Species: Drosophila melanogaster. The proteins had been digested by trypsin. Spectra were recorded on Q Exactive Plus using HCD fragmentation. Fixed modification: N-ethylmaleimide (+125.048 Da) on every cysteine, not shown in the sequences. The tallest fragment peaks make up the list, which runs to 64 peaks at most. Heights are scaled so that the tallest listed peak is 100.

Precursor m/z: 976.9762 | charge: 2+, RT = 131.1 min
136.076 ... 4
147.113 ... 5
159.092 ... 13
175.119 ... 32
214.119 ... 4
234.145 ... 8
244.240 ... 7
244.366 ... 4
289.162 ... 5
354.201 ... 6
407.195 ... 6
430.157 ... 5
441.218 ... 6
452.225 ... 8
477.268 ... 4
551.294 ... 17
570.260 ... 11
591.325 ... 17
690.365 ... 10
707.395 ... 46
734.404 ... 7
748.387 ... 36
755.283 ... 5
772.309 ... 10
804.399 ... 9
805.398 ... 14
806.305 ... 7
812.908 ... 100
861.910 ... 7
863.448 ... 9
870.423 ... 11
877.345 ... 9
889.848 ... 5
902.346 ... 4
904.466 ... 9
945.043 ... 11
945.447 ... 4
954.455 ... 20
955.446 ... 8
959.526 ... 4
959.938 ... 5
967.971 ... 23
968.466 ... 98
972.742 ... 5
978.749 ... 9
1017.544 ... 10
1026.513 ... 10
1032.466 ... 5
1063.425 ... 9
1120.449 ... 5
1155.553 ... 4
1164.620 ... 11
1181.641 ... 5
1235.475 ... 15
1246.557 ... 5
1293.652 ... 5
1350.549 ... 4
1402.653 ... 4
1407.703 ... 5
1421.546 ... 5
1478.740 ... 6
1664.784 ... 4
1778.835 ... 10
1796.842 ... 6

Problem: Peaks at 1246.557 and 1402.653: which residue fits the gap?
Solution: Between the peaks lies a gap of 156.096, matching arginine (R), for which the residue mass is 156.101.

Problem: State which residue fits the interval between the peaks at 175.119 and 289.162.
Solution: For a gap of 114.043, the match is asparagine (N), with residue mass 114.043.

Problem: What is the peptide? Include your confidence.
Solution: VNDEANEFLVDRVYNR
P(correct): 0.99

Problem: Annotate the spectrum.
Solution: 812.908 = y13++; 968.466 = precursor-NH3++; 707.395 = y5+; 748.387 = y12++; 175.119 = y1+; 967.971 = precursor-H2O++; 551.294 = y4+; 591.325 = y9++; 805.398 = y6-NH3+; 1164.620 = y9-NH3+; 870.423 = y14++; 1778.835 = b15+; 1017.544 = y8-NH3+; 772.309 = b7+; 690.365 = y5-NH3+; 904.466 = y7-NH3+; 452.225 = y3+; 861.910 = y14-NH3++; 1478.740 = y12-NH3+; 1181.641 = y9+; 755.283 = b7-NH3+; 430.157 = int(NDEA); 1293.652 = y10-NH3+; 289.162 = y2+; 1407.703 = y11-NH3+; 1032.466 = b9+; 1246.557 = b11+; 1664.784 = b14+; 1402.653 = b12+; 902.346 = b8-NH3+; 136.076 = immonium Y; 214.119 = b2+